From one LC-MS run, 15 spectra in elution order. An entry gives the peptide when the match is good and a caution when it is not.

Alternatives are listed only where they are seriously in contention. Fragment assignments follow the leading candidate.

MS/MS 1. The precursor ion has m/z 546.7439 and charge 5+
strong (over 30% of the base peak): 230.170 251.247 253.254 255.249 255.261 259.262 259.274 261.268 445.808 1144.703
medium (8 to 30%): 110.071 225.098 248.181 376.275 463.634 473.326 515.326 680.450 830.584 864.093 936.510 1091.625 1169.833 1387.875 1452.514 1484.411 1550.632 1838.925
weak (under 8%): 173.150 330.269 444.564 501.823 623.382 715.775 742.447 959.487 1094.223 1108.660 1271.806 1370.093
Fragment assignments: no ion series assigned
Call: no reliable match

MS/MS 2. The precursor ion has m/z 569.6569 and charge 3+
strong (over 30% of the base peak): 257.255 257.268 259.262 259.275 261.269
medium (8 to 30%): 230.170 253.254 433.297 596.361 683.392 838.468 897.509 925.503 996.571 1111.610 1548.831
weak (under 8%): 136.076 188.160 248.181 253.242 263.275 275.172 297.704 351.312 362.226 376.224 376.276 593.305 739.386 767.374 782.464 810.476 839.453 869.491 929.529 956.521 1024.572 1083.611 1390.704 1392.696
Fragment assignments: no ion series assigned
Call: no peptide assigned

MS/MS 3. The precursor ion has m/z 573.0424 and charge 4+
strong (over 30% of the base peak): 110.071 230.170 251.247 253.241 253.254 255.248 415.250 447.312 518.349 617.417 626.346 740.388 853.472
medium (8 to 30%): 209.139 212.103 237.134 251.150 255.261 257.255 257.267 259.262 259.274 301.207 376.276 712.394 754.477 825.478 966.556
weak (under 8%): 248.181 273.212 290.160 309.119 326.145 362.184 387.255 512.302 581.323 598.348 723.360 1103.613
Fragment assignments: no ion series assigned
Call: unidentified
Several fragments fit a peptide of similar m/z: [TMT6plex]-ANPNNLLHVAAK[TMT6plex], 3+, precursor 574.01. Ions: y1 376.28, b2 415.25, y2 447.31, b3 512.30, y3 518.35, y4 617.42, b4 626.35, b5 740.39, y5 754.48, b6 853.47, b7 966.56, b8 1103.61

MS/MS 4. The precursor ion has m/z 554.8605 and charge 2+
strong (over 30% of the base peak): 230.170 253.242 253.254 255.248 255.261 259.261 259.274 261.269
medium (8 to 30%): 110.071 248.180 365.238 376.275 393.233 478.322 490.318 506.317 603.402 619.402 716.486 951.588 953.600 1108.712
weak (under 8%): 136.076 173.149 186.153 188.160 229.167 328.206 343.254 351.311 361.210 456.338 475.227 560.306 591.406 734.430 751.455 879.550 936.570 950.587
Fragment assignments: whole tag 230.17, b1 343.25, b2 456.34, y4 506.32, b3 603.40, b4 716.49, p 1108.71
Call: [TMT6plex]-LLFLFAR
Posterior probability: 0.30

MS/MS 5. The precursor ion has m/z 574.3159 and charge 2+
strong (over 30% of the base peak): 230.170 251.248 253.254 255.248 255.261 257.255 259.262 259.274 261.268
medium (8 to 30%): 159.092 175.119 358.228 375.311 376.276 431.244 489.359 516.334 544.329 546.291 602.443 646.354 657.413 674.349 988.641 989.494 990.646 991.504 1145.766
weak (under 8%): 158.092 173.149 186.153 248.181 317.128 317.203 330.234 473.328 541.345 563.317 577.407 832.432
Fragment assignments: y1-NH3 158.09, imm(W) 159.09, y1 175.12, whole tag 230.17, a1 330.23, b1 358.23, b3 546.29, a4 646.35, b4 674.35
Call: [TMT6plex]-QMGQWLR
Posterior probability: 0.40

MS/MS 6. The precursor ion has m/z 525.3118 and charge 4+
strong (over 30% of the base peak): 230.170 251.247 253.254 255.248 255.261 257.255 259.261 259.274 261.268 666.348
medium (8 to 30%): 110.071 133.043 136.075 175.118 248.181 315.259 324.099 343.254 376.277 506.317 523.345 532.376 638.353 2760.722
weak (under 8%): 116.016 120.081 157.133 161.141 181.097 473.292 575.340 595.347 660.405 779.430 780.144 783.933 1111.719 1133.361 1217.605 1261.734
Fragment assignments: imm(C(cam)) 133.04, imm(Y) 136.08, y1 175.12, whole tag 230.17, a1 315.26, b1 343.25, b2 506.32, y2 532.38, y6-NH3^2 595.35, a3 638.35, y7^2 660.41, b3 666.35, b4 779.43, b9^2 783.93
Call: [TMT6plex]-IYC[Carbamidomethyl]ILSDK[TMT6plex]DK[TMT6plex]R
Posterior probability: 0.90
Molecular formula: C85[13C]12H163N20[15N]3O25S
Precursor mass error: -2.1 ppm
Bond coverage: 6 of 10
Source protein: DnaJ homolog subfamily C member 9 (MGAL_10B070946, A0A8B6GUA6)
Position in protein: 66-76

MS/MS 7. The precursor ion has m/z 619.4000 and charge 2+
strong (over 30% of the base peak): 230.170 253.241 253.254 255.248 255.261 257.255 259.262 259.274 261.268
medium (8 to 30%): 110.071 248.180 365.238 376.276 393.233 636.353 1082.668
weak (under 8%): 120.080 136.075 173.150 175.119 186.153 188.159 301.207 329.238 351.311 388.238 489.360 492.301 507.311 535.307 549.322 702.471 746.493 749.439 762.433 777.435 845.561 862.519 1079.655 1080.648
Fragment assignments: imm(Y) 136.08, whole tag 230.17, a1 365.24, y1 376.28, b1 393.23, y2 489.36, b2 492.30, b3 549.32, b4 636.35, y5 746.49, b5 749.44, y6 845.56, b6 862.52
Call: [TMT6plex]-YVGSLIK[TMT6plex]
Posterior probability: 0.40
Alternatives: [TMT6plex]-YVGSILK[TMT6plex] (0.40)
The I/L forms fit the peaks equally well.

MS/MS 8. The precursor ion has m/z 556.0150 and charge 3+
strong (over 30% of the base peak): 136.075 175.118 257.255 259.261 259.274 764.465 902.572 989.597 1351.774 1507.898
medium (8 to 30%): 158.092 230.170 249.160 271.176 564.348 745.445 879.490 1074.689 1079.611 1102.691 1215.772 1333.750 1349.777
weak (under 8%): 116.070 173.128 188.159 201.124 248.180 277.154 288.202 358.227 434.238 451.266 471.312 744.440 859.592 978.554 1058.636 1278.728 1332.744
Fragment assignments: no ion series assigned
Call: not identified

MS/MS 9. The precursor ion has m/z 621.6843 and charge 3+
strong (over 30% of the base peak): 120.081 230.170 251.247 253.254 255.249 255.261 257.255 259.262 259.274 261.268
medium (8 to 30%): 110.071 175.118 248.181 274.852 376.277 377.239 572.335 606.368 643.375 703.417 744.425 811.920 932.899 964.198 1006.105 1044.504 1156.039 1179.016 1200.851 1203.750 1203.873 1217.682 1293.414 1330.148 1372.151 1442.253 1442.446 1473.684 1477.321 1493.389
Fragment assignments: imm(F) 120.08, whole tag 230.17, y1 376.28, b3 572.34, y3 606.37, b4 643.38, y4 703.42, b5 744.43
Call: [TMT6plex]-WGVATFATPPTEK[TMT6plex]
Posterior probability: 0.80

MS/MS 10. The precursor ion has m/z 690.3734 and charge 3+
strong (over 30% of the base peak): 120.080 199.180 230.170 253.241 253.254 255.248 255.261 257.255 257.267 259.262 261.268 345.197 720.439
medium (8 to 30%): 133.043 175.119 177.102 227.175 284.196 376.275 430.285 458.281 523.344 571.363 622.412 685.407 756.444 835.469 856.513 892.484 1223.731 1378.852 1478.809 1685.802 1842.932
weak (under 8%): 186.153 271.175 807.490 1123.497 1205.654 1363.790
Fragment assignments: no ion series assigned
Call: no peptide assigned
Several fragments fit a peptide of similar m/z: [TMT6plex]-DILNAVFK[TMT6plex], 2+, precursor 689.43. Ions: y1 376.28, b2 458.28, y2 523.34, b3 571.36, y3 622.41, b4 685.41, b5 756.44, y5 807.49

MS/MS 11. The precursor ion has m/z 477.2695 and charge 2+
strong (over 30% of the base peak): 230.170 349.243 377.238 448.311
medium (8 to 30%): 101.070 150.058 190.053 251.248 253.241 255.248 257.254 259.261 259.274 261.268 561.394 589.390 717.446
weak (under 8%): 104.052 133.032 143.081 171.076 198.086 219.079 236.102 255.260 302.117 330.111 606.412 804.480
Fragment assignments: no ion series assigned
Call: no peptide assigned

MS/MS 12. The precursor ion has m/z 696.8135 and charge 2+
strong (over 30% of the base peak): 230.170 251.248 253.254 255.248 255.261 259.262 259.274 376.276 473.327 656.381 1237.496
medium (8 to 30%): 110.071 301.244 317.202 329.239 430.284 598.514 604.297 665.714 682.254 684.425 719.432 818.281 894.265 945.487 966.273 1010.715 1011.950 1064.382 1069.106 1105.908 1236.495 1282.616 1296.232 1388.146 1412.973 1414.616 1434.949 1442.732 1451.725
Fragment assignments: no ion series assigned
Call: unidentified

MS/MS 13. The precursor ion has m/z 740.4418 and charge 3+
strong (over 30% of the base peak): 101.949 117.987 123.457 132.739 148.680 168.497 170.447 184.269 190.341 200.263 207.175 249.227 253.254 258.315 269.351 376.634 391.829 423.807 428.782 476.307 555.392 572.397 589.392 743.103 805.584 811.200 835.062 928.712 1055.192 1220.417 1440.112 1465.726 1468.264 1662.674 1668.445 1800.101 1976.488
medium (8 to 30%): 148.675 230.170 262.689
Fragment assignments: no ion series assigned
Call: unassigned

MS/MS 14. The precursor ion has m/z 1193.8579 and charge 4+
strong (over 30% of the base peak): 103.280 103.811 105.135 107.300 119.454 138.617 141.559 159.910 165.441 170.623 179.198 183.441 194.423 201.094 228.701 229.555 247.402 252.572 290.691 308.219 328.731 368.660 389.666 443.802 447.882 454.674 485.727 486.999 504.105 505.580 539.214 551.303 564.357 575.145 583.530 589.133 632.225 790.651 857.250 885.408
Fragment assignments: no ion series assigned
Call: no peptide assigned

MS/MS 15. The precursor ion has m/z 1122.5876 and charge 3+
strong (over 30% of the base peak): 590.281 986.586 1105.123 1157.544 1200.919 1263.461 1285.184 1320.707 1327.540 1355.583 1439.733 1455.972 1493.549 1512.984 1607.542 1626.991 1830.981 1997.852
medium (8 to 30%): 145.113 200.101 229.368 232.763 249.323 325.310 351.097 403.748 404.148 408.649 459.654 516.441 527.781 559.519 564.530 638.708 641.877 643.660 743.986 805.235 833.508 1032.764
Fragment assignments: b3 590.28, y5 833.51, y18^2 1105.12, b8 1157.54
Call: [TMT6plex]-NMDPLNENVVSLLQNSSDSFVSAIWK[TMT6plex]
Posterior probability: 0.40

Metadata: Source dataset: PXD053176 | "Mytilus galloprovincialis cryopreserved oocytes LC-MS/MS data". Material from Mytilus galloprovincialis was analysed. Sample conditions: material: oocytes; multiplexed conditions: seawater control, DMSO 1.5 M, ethylene glycol 1.5 M, each cryoprotectant with flash freezing or monitored slow freezing; fraction: 7. Enzyme used for proteolysis: trypsin. The spectra were recorded on LTQ Orbitrap Elite.